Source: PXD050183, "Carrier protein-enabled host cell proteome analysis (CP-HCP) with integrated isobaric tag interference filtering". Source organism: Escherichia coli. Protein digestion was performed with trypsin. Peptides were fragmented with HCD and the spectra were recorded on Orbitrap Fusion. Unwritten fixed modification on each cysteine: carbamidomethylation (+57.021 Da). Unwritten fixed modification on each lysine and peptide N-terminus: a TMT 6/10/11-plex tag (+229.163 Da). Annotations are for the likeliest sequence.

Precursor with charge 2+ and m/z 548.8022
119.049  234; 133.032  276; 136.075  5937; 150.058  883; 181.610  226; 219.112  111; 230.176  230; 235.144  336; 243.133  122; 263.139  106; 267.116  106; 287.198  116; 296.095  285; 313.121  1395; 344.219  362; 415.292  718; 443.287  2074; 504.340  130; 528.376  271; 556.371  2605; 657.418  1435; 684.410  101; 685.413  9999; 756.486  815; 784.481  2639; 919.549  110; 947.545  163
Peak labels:
150.058,y1+ +M
313.121,y2+ +Y
287.198,b1+ +G
344.219,b2+ +G
443.287,b3+ +V
556.371,b4+ +L
685.413,b5+ +E
784.481,b6+ +V
947.545,b7+ +Y
415.292,a3+
528.376,a4+
657.418,a5+
756.486,a6+
919.549,a7+
235.144,int VY-CO
243.133,int LE
263.139,int VY
136.075,Imm-Y
What it could be:
#1 GGVLEVYM, probability 99%
Monoisotopic mass: 1095.5837 Da
Precursor mass error: +5.6 ppm
Matched intensity: 95%
Backbone bonds with an ion: 7 of 7
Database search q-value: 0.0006
Protein match: Glucose-1-phosphatase (agp, P19926)
Protein positions: 75-82
Species: Escherichia coli
Peptide ends: one end was not made by the enzyme
Order taken from the database: none